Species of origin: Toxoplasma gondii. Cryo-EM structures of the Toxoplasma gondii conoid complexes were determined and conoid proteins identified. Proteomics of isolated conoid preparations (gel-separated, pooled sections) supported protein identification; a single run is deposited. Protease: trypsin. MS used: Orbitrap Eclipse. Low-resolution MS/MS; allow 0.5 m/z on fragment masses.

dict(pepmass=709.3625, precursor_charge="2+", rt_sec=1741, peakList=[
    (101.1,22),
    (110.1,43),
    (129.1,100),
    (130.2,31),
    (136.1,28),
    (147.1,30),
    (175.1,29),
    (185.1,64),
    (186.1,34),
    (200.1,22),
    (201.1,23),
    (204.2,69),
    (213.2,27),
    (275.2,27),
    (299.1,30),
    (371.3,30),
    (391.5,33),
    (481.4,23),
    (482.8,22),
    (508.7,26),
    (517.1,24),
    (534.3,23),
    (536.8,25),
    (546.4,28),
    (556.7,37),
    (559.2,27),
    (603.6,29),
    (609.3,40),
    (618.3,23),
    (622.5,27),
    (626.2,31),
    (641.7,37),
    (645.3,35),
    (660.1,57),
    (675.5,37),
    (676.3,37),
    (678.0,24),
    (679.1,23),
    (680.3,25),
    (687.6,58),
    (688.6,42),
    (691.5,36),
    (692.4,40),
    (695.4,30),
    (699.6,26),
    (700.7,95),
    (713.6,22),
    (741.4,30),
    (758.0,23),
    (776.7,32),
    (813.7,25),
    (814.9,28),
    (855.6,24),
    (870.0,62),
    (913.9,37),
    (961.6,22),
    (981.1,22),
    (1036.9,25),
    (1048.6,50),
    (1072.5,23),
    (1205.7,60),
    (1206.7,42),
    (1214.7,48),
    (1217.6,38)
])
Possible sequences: {"VIDELREETEGK": "99%"}
Modifications: none
Elemental formula: C59H100N16O24
Monoisotopic mass: 1416.7096 Da
Precursor mass error: +0.6 ppm
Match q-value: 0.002
Protein match: Transmembrane protein (TGME49_213610, S8F907)
Taxon: Toxoplasma gondii
Order taken from the database: D3-E4, L5-R6, E8-E10
Fragment annotation:
147.1,y(1)
204.2,y(2)
692.4,y(6)
961.6,y(8)
481.4,y(8)++
1205.7,y(10)
603.6,y(10)++
660.1,y(11)++
213.2,b(2)
855.6,b(7)
1214.7,b(10)
129.1,y(1)-H2O
1072.5,y(9)-H2O
536.8,y(9)-H2O++
185.1,a(2)
700.7,precursor-H2O++
1206.7,y(10) M+1